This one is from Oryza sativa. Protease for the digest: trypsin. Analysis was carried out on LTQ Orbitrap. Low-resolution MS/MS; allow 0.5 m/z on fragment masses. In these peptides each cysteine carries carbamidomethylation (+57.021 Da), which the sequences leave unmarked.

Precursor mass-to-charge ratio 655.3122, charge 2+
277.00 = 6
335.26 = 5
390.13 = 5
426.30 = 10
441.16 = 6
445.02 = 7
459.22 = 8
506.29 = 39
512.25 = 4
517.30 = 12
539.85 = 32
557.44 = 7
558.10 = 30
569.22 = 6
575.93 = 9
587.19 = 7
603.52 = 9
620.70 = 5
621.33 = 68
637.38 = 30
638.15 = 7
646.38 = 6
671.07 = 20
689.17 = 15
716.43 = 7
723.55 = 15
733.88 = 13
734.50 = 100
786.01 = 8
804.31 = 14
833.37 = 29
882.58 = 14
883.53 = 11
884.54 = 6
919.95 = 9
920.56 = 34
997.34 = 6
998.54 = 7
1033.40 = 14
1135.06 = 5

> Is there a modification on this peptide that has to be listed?
No, none to report.

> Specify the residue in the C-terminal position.
It is arginine (R).

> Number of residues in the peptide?
11 amino acid residues.

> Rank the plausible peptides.
EFLSVLDGNCR 99%

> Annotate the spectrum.
277.00 (b(2)), 335.26 (y(2)), 390.13 (b(3)), 459.22 (b(4)-H2O), 506.29 (y(4)), 517.30 (y(9) 2+), 558.10 (b(5)-H2O), 621.33 (y(5)), 646.38 (precursor-H2O 2+), 689.17 (b(6)), 734.50 (y(6)), 804.31 (b(7)), 833.37 (y(7)), 920.56 (y(8)), 1033.40 (y(9))

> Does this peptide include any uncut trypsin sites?
No site was missed.